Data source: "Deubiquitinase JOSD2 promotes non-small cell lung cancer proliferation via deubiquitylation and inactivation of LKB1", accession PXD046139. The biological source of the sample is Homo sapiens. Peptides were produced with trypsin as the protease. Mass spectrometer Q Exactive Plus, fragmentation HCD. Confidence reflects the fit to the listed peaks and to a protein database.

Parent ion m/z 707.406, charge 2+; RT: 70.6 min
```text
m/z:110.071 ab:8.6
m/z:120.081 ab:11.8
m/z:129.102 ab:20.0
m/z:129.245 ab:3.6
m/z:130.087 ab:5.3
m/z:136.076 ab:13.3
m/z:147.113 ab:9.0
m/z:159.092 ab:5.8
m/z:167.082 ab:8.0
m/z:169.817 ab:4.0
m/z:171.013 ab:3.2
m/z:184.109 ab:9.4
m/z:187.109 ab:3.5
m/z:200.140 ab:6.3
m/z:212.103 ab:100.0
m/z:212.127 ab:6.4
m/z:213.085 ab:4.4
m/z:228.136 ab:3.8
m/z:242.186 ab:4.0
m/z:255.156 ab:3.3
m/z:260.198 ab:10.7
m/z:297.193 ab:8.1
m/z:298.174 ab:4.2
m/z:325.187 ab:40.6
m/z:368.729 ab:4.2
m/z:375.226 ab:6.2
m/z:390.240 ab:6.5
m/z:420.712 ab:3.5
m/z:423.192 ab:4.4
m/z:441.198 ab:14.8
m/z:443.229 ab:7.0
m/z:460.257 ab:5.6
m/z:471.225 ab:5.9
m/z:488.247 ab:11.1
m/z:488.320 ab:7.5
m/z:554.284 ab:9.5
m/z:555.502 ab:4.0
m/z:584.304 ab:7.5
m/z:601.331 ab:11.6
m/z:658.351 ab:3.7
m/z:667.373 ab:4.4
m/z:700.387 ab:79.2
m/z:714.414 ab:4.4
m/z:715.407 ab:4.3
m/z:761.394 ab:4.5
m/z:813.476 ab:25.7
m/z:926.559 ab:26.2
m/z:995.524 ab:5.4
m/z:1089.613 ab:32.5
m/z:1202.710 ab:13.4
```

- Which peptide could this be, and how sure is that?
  {"PNIYLIPDIDLK": 0.99}

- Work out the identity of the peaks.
  129.102: y1-H2O
130.087: y1-NH3
136.076: Y immonium
147.113: y1
184.109: a2
200.140: int. NI-CO
212.103: b2
213.085: int. PD
228.136: int. NI
242.186: y2-H2O
260.198: y2
297.193: a3
325.187: b3
375.226: y3
390.240: int. IYL
441.198: int. PDID
460.257: a4
471.225: b4-NH3
488.247: b4
554.284: int. PDIDL
584.304: b5-NH3
601.331: b5
700.387: y6
714.414: b6
813.476: y7
926.559: y8
1089.613: y9
1202.710: y10

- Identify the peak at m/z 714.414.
  Identity of m/z 714.414: b6 - the first 6 residues (PNIYLI), charge 1+.

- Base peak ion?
  m/z 212.103, ion b2, the first 2 residues (PN), charge 1+.